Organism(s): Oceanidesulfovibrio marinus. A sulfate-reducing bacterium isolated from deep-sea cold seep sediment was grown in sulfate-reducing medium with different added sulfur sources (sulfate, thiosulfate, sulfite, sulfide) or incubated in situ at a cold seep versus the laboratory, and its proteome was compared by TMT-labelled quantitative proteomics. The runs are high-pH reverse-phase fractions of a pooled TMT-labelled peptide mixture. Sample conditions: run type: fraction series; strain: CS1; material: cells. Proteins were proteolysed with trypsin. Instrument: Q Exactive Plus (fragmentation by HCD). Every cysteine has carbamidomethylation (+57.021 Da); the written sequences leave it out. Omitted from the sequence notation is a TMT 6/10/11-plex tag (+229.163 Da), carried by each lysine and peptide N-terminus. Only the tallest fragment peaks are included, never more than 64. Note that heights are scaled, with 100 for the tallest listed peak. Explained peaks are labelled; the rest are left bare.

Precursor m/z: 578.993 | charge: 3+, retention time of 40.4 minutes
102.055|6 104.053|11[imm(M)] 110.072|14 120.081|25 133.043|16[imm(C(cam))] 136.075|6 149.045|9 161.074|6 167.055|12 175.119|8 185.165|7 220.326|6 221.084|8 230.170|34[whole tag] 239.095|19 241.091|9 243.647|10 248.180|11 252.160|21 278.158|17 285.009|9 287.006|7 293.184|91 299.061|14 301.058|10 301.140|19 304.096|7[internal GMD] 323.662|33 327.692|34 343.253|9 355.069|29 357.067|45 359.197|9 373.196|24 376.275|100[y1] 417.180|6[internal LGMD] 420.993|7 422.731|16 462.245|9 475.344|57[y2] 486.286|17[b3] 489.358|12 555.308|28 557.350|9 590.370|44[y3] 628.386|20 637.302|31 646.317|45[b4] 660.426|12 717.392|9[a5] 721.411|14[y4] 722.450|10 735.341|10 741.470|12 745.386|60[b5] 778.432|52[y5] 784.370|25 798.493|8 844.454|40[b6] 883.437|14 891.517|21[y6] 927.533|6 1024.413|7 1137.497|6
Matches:
1) GAQCVVLGMDVK, high, 99%
Molecular formula: C69[13C]8H133N17[15N]2O21S2
Theoretical neutral mass: 1733.9574 Da
Explained intensity: 41%
Bond coverage: 9 of 11
Protein: Imidazole glycerol phosphate synthase subunit HisF (hisF, A0ABX6NIH8)
Taxon: Oceanidesulfovibrio marinus
Neutral mass: 1733.957 Da
Specificity: one end was not made by the enzyme